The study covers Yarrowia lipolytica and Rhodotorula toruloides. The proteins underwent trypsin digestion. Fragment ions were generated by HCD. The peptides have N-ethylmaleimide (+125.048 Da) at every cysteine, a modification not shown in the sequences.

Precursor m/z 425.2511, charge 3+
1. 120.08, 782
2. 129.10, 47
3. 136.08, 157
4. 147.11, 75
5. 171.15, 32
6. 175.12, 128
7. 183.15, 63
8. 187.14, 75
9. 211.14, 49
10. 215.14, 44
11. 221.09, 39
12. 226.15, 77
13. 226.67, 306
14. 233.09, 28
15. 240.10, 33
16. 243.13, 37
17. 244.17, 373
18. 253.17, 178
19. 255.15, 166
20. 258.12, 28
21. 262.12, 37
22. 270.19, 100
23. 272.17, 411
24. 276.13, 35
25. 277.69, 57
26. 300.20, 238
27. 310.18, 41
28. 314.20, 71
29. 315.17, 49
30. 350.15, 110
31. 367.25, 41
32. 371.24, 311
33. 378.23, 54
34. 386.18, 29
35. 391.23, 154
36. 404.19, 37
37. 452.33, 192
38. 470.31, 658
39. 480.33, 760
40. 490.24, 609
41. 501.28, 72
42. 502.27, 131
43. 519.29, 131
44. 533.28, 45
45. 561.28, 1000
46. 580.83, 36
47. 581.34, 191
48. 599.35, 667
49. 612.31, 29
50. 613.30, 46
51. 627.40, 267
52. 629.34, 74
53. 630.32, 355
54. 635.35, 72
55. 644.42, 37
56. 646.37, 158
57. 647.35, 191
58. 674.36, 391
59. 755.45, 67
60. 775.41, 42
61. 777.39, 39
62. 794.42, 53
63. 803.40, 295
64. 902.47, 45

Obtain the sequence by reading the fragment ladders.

Taking the precursor at m/z 425.2511 with its charge of 3+, we get a neutral mass of 1272.731 Da.

y ladder, starting at 19.018 for water plus a proton, read from the C-terminus:
y1 147.11: +128.09 = K
y2 244.17: +97.06 = P
y3 391.23: +147.06 = F
y4 519.29: +128.06 = Q
y5 647.35: +128.06 = Q
y6 794.42: +147.07 = F
Step from the last y ion to MH+: 479.32 = an unassigned stretch

b series | from N-terminus | start H+ (1.007):
b2 270.19: +269.18 = possibly L/I + R
b3 367.25: +97.06 = P
b4 480.33: +113.08 = L/I
b5 627.40: +147.07 = F
b6 755.45: +128.05 = Q

Partial sequence: [269.18]PLFQQFPK. L = Leu or Ile.

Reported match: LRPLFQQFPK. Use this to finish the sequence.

LR accounts for the 269.18 gap (calc. 269.185).
Total: 1272.734 Da calculated, 1272.731 Da from the precursor.

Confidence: confident
Peak annotations:
y1: 147.11
y2: 244.17
y3: 391.23
y4: 519.29
y5: 647.35
y6: 794.42
y9²⁺: 580.83
b2: 270.19
b3: 367.25
b4: 480.33
b5: 627.40
b5²⁺: 314.20
b6: 755.45
b6²⁺: 378.23
y1-H2O: 129.10
y2-H2O: 226.15
y4-H2O: 501.28
y4-NH3: 502.27
y5-NH3: 630.32
y6-NH3: 777.39
b2-NH3: 253.17
b3-H2O²⁺: 175.12
a4: 452.33
internal FQQ: 404.19
imm F: 120.08
Apparently also in the isolation window: RFADALEVVPR, 3+, precursor 424.91. Ions: y2 272.17, y3 371.24, y4 470.31, b4 490.24, b5 561.28, y5 599.35, b6 674.36, b7 803.40, b8 902.47